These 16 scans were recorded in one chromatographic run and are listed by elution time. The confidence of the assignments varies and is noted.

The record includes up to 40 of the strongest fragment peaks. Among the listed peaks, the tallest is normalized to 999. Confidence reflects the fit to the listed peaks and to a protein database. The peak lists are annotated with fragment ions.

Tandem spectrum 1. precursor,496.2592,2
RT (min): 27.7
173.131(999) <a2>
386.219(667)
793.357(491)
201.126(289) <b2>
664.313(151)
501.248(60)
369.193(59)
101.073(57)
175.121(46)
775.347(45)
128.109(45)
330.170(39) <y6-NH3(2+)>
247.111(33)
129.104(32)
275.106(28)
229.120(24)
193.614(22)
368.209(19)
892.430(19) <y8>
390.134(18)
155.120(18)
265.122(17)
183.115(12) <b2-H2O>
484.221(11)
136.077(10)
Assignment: VTDETGLEK
Match probability: 90%
PTMs: none | Theoretical neutral mass: 990.4870 Da | Precursor error: +17.0 ppm | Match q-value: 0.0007 | Stretches of unproven order: D3-K9

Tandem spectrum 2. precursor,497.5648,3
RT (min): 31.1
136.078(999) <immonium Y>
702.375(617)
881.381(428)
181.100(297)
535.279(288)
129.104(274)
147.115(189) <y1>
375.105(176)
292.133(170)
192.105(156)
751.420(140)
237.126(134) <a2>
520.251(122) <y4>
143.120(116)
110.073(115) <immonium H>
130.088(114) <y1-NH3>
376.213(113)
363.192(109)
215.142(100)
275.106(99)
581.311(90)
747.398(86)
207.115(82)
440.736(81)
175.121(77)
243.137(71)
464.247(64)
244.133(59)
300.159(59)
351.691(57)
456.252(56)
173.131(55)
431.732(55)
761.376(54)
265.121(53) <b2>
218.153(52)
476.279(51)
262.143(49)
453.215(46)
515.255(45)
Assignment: YTSGVYYHPEM[+15.9949]K
Match probability: 90%
PTMs: oxidation on M11 | Theoretical neutral mass: 1489.6548 Da | Precursor error: +11.9 ppm | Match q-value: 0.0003 | Stretches of unproven order: Y1-T2, S3-H8, P9-M11

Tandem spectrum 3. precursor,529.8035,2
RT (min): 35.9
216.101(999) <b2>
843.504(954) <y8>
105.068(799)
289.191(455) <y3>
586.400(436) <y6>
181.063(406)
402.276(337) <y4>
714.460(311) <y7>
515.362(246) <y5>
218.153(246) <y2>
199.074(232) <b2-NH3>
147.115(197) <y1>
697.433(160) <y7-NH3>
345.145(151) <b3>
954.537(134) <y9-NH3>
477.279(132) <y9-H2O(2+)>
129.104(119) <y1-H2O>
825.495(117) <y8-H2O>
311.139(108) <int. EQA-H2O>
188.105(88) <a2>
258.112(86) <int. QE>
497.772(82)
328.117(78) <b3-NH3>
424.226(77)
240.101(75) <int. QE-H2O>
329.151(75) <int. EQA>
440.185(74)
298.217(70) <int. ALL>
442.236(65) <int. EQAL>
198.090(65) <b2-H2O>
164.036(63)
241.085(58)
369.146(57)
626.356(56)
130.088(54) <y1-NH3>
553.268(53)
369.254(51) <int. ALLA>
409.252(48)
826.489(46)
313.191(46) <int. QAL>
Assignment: SQEQALLAAK
Match probability: 99%
PTMs: none | Theoretical neutral mass: 1057.5768 Da | Precursor error: +14.8 ppm | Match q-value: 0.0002 | Stretches of unproven order: S1-Q2

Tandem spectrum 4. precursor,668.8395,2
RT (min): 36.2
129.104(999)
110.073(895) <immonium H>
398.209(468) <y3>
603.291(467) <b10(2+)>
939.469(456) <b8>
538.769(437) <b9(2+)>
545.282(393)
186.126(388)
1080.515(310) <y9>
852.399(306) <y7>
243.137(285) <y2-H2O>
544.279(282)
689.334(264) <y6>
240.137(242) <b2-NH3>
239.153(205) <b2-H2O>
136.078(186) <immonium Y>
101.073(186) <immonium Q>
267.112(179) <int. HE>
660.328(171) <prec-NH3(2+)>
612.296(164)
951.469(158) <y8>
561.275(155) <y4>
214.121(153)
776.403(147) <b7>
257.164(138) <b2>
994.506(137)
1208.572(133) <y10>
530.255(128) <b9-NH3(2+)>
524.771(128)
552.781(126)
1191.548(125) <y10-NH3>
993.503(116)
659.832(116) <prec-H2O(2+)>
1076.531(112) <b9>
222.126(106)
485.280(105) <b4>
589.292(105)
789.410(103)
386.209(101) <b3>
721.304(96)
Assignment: KQEVYGAYHEI
Match probability: 99%
PTMs: none | Theoretical neutral mass: 1335.6459 Da | Precursor error: +13.9 ppm | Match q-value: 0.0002 | Stretches of unproven order: G6-A7

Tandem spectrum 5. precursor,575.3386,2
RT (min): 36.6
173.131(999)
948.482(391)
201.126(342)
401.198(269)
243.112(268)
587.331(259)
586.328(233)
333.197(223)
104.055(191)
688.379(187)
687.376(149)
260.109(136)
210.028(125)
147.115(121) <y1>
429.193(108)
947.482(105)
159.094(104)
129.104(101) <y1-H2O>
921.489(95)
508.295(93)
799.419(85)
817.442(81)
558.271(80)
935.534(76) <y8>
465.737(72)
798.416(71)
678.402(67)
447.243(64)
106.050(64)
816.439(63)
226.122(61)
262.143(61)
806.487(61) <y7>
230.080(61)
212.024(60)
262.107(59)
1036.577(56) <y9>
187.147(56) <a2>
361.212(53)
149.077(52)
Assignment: ITEAAEFIKK
Match probability: 90%
PTMs: none | Theoretical neutral mass: 1148.6441 Da | Precursor error: +16.1 ppm | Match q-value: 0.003 | Stretches of unproven order: A4-K9

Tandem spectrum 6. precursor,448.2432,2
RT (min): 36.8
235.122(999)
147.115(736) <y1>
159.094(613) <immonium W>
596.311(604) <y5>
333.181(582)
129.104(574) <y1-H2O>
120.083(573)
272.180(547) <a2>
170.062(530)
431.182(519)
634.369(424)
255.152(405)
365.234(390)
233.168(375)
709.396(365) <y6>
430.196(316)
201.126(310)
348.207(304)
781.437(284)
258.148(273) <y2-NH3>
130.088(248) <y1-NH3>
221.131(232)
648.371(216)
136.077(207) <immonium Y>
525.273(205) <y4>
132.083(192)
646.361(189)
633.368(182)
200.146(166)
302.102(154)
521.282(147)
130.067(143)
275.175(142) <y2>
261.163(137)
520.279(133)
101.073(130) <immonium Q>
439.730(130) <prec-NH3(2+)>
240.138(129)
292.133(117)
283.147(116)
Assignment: WLASYQK
Match probability: 99%
PTMs: none | Theoretical neutral mass: 894.4600 Da | Precursor error: +13.3 ppm | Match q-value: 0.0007 | Stretches of unproven order: S4-Y5

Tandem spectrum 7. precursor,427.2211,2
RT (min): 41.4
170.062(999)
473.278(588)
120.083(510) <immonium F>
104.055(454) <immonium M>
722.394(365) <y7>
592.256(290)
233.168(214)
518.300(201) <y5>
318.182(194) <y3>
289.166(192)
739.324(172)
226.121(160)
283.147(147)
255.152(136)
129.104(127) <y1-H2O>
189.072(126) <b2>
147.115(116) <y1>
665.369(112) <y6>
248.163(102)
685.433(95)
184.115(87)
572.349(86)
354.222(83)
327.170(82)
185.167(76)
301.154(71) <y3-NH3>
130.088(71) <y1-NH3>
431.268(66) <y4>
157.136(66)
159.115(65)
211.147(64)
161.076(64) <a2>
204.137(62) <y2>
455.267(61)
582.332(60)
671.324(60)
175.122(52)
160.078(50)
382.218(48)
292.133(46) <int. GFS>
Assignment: MGFSINGK
Match probability: 99%
PTMs: none | Theoretical neutral mass: 852.4164 Da | Precursor error: +13.2 ppm | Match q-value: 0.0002 | Stretches of unproven order: none

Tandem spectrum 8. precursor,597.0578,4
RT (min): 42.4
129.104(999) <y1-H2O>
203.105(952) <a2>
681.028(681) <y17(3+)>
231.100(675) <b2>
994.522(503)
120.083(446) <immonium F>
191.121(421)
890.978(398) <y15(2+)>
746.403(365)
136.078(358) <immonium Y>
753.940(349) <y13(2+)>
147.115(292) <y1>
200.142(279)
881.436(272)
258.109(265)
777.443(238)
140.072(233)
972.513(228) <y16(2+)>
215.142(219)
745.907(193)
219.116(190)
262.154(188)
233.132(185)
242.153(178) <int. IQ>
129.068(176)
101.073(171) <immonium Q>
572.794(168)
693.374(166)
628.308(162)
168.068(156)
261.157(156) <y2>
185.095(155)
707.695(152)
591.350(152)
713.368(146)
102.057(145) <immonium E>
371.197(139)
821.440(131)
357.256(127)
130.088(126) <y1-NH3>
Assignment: TENPYNC[+57.0215]PHGRPVLIQFTNK
Match probability: 90%
PTMs: carbamidomethylation on C7 | Theoretical neutral mass: 2384.1695 Da | Precursor error: +13.6 ppm | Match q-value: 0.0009 | Stretches of unproven order: T1-E2, N6-C7, P8-T18

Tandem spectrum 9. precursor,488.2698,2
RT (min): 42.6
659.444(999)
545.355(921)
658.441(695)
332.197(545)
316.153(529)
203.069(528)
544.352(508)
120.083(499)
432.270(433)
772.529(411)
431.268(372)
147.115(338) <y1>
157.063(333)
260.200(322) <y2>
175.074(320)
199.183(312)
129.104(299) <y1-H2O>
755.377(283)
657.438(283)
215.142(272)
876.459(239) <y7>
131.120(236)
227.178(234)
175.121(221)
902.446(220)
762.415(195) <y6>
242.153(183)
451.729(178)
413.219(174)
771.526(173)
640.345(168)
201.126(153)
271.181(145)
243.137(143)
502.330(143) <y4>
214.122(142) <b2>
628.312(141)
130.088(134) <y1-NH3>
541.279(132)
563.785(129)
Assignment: VNEMIELK
Match probability: 90%
PTMs: none | Theoretical neutral mass: 974.5107 Da | Precursor error: +14.7 ppm | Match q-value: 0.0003 | Stretches of unproven order: E3-M4, I5-E6
Probably co-isolated: SDIILVGQK, 2+, precursor 486.80. Ions: 203.069 [b2], 316.153 [b3], 332.197 [y3], 431.268 [y4], 544.352 [y5], 657.438 [y6]

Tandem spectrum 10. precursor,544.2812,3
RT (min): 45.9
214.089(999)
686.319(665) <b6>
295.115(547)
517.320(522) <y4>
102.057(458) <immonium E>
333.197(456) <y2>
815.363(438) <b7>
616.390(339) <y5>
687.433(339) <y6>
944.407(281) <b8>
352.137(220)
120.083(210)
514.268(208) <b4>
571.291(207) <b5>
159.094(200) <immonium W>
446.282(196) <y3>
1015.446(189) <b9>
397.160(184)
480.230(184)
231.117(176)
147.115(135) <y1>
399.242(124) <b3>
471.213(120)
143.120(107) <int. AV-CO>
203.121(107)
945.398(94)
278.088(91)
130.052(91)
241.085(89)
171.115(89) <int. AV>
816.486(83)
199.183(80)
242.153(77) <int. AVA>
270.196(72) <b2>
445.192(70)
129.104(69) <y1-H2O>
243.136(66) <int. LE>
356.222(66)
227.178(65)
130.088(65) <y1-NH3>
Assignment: RLEDGDEEAVALWK
Match probability: 99%
PTMs: none | Theoretical neutral mass: 1629.7999 Da | Precursor error: +13.4 ppm | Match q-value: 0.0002 | Stretches of unproven order: R1-L2

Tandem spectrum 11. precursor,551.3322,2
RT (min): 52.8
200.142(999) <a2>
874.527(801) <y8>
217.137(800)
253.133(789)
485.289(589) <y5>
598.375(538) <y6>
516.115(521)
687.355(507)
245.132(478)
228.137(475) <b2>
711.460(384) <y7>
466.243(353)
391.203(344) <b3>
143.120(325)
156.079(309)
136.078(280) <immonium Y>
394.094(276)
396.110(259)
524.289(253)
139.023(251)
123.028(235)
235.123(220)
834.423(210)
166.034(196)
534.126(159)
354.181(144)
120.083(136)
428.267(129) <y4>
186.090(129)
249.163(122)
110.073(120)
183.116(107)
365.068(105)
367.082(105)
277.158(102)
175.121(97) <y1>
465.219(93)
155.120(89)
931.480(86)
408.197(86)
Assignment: NIYLLGPVGR
Match probability: 99%
PTMs: none | Theoretical neutral mass: 1100.6342 Da | Precursor error: +14.2 ppm | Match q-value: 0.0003 | Stretches of unproven order: N1-I2, P7-G9

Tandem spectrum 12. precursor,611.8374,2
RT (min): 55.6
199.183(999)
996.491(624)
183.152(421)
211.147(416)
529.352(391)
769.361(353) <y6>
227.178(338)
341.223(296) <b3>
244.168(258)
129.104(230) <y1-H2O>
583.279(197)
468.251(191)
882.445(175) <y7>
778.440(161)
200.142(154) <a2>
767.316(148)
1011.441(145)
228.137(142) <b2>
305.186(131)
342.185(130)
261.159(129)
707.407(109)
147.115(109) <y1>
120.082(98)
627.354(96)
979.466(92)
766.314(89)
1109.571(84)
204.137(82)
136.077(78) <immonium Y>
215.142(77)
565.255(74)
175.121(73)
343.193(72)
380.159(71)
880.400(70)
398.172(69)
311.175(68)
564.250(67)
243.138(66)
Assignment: QVLLPM[+15.9949]TNYK
Match probability: 90%
PTMs: oxidation on M6 | Theoretical neutral mass: 1221.6427 Da | Precursor error: +14.3 ppm | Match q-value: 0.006 | Stretches of unproven order: Q1-V2, P5-Y9

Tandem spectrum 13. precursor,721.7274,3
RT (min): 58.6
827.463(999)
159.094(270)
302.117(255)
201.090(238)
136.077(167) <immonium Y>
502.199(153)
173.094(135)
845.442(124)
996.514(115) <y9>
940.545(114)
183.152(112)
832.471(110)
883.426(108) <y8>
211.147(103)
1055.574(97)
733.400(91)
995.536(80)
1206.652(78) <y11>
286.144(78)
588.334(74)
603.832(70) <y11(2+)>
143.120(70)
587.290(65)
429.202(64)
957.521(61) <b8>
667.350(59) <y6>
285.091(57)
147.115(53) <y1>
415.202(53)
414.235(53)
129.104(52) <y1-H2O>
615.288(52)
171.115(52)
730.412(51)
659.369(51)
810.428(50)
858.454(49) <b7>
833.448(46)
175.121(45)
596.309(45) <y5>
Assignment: EKNELMLVPILSEASAYQK
Match probability: 90%
PTMs: none | Theoretical neutral mass: 2162.1293 Da | Precursor error: +14.3 ppm | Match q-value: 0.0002 | Stretches of unproven order: E1-L7, P9-I10, S12-E13, S15-Q18
Probably co-isolated: AEWDLPAAWNLR, 2+, precursor 721.37. Ions: 175.121 [y1], 201.090 [b2], 502.199 [b4], 588.334 [y4], 615.288 [b5], 659.369 [y5], 730.412 [y6], 827.463 [y7], 940.545 [y8], 1055.574 [y9]

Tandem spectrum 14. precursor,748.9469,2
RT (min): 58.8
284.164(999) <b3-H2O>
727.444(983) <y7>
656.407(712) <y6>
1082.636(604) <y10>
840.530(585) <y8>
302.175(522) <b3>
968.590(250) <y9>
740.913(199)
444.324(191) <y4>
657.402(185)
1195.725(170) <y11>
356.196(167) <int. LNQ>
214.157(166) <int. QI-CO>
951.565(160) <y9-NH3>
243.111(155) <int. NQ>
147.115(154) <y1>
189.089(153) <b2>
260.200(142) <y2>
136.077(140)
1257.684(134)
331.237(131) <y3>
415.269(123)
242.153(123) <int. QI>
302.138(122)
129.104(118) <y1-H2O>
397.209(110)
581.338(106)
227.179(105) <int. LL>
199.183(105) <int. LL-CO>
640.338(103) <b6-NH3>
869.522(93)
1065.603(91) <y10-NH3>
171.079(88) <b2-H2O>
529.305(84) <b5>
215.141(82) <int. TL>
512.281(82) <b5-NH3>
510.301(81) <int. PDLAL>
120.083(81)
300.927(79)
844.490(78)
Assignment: STLLNQIAPDLALK
Match probability: 99%
PTMs: none | Theoretical neutral mass: 1495.8610 Da | Precursor error: +12.2 ppm | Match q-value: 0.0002 | Stretches of unproven order: S1-T2, P9-D10

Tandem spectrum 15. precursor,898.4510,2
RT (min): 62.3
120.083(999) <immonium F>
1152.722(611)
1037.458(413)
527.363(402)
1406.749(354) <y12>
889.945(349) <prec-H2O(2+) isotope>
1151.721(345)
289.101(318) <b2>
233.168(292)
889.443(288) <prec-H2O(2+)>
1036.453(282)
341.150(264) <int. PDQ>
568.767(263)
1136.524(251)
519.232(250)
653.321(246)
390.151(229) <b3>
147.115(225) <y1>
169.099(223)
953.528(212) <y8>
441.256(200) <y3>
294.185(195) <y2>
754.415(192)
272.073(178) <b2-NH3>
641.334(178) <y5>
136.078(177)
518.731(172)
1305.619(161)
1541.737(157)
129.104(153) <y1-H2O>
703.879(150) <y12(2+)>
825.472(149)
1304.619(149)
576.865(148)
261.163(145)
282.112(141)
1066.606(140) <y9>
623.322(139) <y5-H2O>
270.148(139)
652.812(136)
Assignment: QC[+57.0215]TPDQIQALAEFFK
Match probability: 99%
PTMs: carbamidomethylation on C2 | Theoretical neutral mass: 1794.8611 Da | Precursor error: +14.7 ppm | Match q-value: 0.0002 | Stretches of unproven order: Q1-C2, P4-Q6, Q8-L10, A11-E12

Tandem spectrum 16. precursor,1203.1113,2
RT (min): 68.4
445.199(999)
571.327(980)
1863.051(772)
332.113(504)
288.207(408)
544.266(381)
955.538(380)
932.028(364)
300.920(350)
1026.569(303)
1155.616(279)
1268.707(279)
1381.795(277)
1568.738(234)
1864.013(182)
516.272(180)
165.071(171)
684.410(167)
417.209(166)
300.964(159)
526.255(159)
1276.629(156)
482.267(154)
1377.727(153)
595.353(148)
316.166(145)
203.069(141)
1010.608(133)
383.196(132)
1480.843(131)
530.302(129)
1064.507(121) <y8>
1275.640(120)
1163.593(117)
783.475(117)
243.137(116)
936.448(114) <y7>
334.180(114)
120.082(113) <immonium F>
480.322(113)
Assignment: TTEVNQIVEEVVQLEDEQFR
Match probability: 60%

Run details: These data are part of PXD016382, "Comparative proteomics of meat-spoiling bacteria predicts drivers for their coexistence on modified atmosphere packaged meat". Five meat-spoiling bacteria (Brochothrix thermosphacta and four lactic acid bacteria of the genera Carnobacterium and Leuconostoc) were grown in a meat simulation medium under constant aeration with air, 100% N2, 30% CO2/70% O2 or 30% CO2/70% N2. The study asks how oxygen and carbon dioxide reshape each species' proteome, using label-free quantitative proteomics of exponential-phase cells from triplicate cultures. Recorded for this sample: material: bacterial cells; medium: meat simulation medium; time: exponential growth phase. Protein digestion was performed with trypsin. Tandem mass spectra were obtained on Q Exactive HF-X by means of HCD fragmentation.